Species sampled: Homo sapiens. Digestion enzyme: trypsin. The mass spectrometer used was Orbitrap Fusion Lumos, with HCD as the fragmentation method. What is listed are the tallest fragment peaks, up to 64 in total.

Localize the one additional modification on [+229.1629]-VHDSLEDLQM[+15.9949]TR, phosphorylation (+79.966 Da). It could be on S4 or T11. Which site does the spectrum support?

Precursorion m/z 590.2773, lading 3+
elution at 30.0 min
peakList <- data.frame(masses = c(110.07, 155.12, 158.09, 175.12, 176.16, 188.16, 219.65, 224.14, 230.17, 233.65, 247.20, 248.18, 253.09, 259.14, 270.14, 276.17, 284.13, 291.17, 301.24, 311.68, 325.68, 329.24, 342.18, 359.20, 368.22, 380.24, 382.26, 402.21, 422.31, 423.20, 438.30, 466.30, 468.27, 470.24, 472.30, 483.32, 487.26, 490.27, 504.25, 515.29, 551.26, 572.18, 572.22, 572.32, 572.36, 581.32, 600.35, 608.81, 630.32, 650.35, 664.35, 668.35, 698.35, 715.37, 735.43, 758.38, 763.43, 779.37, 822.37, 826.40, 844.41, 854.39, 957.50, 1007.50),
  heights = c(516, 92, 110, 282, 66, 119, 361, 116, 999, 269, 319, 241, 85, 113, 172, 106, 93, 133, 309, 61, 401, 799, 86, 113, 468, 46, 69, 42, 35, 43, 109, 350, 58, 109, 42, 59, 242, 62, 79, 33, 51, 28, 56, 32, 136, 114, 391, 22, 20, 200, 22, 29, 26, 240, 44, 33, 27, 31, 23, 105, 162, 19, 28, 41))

[+229.1629]-VHDS[+79.9663]LEDLQM[+15.9949]TR, with S4 as the site. A modification at S4 accounts for y2 at 276.17, y3 at 423.20 and y4 at 551.26, whereas one at T11 does not.

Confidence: 0.99
Annotation:
175.12 y1
276.17 y2
423.20 y3
551.26 y4
664.35 y5
779.37 y6
329.24 b1
466.30 b2
233.65 b2++
581.32 b3
291.17 b3++
158.09 y1-NH3
259.14 y2-NH3
359.20 y3-CH4SO
487.26 y4-CH4SO
600.35 y5-CH4SO
715.37 y6-CH4SO
844.41 y7-CH4SO
957.50 y8-CH4SO
650.35 b4-H3PO4
325.68 b4-H3PO4++
763.43 b5-H3PO4
1007.50 b7-H3PO4
504.25 b7-H3PO4++
698.35 b10-H3PO4++
301.24 a1
438.30 a2
253.09 internal HD
110.07 imm H
230.17 tag ion